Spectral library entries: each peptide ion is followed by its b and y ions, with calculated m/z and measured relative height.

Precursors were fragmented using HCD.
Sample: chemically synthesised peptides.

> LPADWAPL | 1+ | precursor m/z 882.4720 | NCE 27
211.144	4	b2
229.155	16	y2
282.181	2	b3
300.192	4	y3
397.208	15	b4
583.287	19	b5
654.325	100	b6
751.377	4	b7
769.388	2	y7

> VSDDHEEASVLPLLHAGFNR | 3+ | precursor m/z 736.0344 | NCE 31
175.119	14	y1
187.108	9	b2
289.162	3	y2
351.178	46	y6^2
407.720	23	y7^2
436.230	3	y3
464.262	7	y8^2
485.691	6	b9^2
493.252	38	y4
512.788	69	y9^2
535.225	8	b10^2
554.221	11	b5
564.289	63	y5
569.330	11	y10^2
591.767	7	b11^2
640.294	9	b12^2
683.263	13	b6
701.348	90	y6
812.306	10	b7
814.432	45	y7
821.907	5	b15^2
857.426	4	b16^2
883.343	23	b8
895.471	5	y16^2
927.516	23	y8
970.375	35	b9
1010.498	8	y18^2
1024.569	100	y9
1069.443	31	b10
1137.653	5	y10
1182.527	48	b11
1323.753	3	y12
1392.664	5	b13
1505.748	4	b14

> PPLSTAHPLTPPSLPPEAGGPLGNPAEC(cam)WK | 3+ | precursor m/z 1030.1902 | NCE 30
195.113	4	b2
333.192	6	y2
457.758	1	b9^2
493.223	10	y3
508.282	4	b10^2
556.809	4	b11^2
567.314	3	b6
586.282	3	y10^2
622.265	3	y4
648.851	5	b13^2
704.373	24	b7
705.393	11	b14^2
753.919	2	b15^2
790.355	21	y6
791.870	7	y15^2
801.425	1	b8
840.396	100	y16^2
904.398	3	y7
914.509	9	b9
961.420	9	y8
1015.557	34	b10
1037.507	12	y20^2
1171.556	7	y10
1228.578	5	y11
1285.599	10	y12
1296.695	3	b13
1356.636	5	y13
1409.779	21	b14
1582.732	6	y15
1679.785	7	y16

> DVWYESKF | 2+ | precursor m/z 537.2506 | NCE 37
166.086	93	y1
215.103	45	b2
294.181	86	y2
381.213	100	y3
401.182	18	b3
510.256	58	y4
673.319	81	y5
693.288	5	b5
859.398	44	y6

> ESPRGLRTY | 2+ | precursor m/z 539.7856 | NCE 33
182.081	27	y1
217.082	12	b2
283.129	14	y2
398.725	31	b7^2
431.748	42	y7^2
449.249	43	b8^2
475.264	100	y8^2
609.336	34	y5
640.341	6	b6